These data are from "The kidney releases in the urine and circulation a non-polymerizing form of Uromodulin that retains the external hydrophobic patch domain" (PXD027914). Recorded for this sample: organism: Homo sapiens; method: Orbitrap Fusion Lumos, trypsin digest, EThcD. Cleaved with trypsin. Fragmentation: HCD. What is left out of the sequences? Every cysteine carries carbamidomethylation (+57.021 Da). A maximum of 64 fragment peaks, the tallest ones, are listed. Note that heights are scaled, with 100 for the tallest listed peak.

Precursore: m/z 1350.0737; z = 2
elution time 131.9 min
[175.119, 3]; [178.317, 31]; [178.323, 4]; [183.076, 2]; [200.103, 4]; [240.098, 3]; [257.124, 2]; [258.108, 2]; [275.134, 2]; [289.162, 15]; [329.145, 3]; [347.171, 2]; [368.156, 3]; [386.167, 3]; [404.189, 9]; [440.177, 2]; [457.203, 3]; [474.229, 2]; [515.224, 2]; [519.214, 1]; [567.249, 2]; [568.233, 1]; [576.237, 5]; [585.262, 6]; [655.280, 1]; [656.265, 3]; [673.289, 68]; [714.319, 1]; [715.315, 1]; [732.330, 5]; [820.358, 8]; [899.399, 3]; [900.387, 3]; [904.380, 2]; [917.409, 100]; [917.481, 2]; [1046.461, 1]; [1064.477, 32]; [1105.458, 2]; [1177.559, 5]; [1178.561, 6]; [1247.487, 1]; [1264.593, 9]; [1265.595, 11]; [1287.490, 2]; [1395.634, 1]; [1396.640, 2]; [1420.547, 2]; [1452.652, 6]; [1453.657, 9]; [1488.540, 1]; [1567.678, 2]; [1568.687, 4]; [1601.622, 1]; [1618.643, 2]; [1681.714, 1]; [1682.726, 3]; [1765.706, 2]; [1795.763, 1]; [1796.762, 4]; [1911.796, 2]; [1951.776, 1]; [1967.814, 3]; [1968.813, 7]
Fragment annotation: 175.119 is y1 | 289.162 is y2 | 404.189 is y3 | 519.214 is y4 | 576.237 is y5 | 673.289 is y6 | 820.358 is y7 | 917.409 is y8 | 1064.477 is y9 | 1177.559 is y10 | 1264.593 is y11 | 1395.634 is y12 | 1452.652 is y13 | 1567.678 is y14 | 1681.714 is y15 | 1795.763 is y16 | 1967.814 is y18 | 200.103 is b2 | 329.145 is b3 | 457.203 is b4 | 585.262 is b5 | 732.330 is b6 | 904.380 is b8 | 1247.487 is b11 | 655.280 is y6-H2O | 656.265 is y6-NH3 | 899.399 is y8-H2O | 900.387 is y8-NH3 | 1046.461 is y9-H2O | 183.076 is b2-NH3 | 440.177 is b4-NH3 | 567.249 is b5-H2O | 568.233 is b5-NH3 | 714.319 is b6-H2O | 1287.490 is b12-NH3 | 1618.643 is b15-NH3 | 1765.706 is b16-NH3 | 240.098 is int. QE-H2O | 257.124 is int. QQ | 258.108 is int. QE | 368.156 is int. QEQ-H2O | 386.167 is int. QEQ | 1178.561 is y10 M+1 | 1265.595 is y11 M+1 | 1396.640 is y12 M+1 | 1453.657 is y13 M+1
Peptide: AQEQQFGDNNDGMSLFPFPGDDNR
How sure: near certain, 99%
Could also be: none close
Modified residues: none
Molecular formula: C114H163N33O42S
Theoretical neutral mass: 2698.1354 Da
Mass error: -0.9 ppm
Share of listed intensity explained: 83%
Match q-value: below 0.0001
Precursor neutral mass: 2698.133 Da
Residues whose order the peaks leave open: A1-Q2, G7-D8